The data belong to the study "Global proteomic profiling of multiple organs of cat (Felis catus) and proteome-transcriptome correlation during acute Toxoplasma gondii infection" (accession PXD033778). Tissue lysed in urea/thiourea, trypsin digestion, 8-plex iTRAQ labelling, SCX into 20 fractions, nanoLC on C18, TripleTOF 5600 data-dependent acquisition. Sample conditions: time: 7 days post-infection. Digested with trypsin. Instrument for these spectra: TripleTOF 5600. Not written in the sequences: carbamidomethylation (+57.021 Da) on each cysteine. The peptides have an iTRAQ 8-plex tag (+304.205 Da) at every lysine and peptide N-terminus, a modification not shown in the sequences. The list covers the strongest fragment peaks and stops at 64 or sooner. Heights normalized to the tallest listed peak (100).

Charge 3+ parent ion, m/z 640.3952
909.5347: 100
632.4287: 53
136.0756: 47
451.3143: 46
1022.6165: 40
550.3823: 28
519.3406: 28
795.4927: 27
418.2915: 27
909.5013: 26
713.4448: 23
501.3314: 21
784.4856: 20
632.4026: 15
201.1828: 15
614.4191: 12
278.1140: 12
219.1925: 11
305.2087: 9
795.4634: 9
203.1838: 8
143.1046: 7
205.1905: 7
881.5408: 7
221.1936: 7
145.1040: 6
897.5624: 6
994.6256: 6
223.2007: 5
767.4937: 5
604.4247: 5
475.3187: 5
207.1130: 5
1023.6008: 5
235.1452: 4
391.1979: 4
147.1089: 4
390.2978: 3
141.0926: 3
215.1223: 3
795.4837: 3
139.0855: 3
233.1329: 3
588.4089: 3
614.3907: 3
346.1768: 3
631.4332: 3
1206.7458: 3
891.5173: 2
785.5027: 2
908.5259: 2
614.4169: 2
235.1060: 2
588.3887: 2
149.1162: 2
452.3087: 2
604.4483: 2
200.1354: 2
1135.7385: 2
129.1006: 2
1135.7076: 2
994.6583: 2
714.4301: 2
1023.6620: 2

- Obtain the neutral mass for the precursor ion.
  Neutral mass = 3 × (m/z − 1.00728) = 1918.164 Da.

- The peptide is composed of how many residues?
  11 amino acid residues.

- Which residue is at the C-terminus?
  It is lysine (K).

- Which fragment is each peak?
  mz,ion
451.3143,y1 +K
550.3823,y2 +V
713.4448,y3 +Y
784.4856,y4 +A
897.5624,y5 +L
418.2915,b1 +L
519.3406,b2 +T
632.4287,b3 +L
795.4927,b4 +Y
909.5347,b5 +N
1022.6165,b6 +L
1135.7076,b7 +L
1206.7458,b8 +A
501.3314,b2-H2O
614.4169,b3-H2O
891.5173,b5-H2O
390.2978,a1
604.4247,a3
767.4937,a4
881.5408,a5
994.6256,a6
207.1130,int. AY-CO
235.1060,int. AY
278.1140,int. YN
391.1979,int. LYN
136.0756,immonium Y

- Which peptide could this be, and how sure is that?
  LTLYNLLAYVK [very strong]